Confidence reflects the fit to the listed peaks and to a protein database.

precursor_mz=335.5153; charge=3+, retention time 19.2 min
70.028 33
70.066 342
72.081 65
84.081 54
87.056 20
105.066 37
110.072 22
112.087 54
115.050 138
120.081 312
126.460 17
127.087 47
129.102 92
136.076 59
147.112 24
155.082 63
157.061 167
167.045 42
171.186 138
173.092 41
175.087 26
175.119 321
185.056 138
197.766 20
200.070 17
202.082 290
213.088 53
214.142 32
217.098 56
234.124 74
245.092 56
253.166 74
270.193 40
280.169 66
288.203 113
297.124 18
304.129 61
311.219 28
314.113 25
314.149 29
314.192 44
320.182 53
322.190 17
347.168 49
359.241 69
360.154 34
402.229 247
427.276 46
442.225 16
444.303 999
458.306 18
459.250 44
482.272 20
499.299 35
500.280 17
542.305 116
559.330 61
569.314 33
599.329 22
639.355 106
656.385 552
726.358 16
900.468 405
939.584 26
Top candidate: SNFPDIRR (prob. 99%)
Calculated monoisotopic mass: 1003.5199 Da; Share of listed intensity explained: 69%; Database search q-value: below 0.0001; Taxon: Sordaria macrospora
Labelled peaks: 444.303 is y(3) | 656.385 is y(5) | 900.468 is y(7)-NH3 | 70.066 is immonium P | 175.119 is y(1) | 120.081 is immonium F | 202.082 is b(2) | 402.229 is y(6)²⁺ | 185.056 is b(2)-NH3 | 542.305 is y(4)-NH3 | 639.355 is y(5)-NH3 | 280.169 is y(4)²⁺ | 559.330 is y(4) | 112.087 is immonium R-NH3 | 320.182 is y(5)-NH3²⁺ | 213.088 is internal PD | 427.276 is y(3)-NH3 | 459.250 is y(7)²⁺ | 314.192 is y(2)-NH3 | 270.193 is internal IR | 360.154 is internal FPD | 214.142 is y(3)-NH3²⁺ | 87.056 is immonium N | 482.272 is internal PDIR

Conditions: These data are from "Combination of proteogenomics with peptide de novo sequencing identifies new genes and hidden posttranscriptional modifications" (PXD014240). organism=Sordaria macrospora. Recorded for this sample: strain: R19027 (wild type); genotype: wild type; genome: PRJNA391581; material: mycelium; time: 7 days; medium: BMM liquid medium; method: trypsin digestion, pH 8. Digested with trypsin.